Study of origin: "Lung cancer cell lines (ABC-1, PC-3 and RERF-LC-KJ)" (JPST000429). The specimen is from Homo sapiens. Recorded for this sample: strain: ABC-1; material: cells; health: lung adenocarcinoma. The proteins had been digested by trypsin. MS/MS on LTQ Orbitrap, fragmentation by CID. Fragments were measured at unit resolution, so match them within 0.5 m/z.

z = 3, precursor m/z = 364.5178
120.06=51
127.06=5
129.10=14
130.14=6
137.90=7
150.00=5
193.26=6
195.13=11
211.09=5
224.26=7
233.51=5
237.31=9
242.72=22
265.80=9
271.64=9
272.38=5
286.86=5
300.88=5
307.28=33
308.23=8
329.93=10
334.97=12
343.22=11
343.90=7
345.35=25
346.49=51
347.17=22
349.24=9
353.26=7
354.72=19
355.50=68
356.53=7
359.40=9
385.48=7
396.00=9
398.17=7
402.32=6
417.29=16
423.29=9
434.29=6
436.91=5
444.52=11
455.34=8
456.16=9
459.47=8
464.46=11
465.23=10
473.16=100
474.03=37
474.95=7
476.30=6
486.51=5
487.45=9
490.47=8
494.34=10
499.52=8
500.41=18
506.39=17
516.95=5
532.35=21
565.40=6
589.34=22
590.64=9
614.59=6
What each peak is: 346.49: y3+ | 345.35: b3+ | 473.16: b9++
ID: EQSEGSKAQK 65%
Observed mass: 1090.532 Da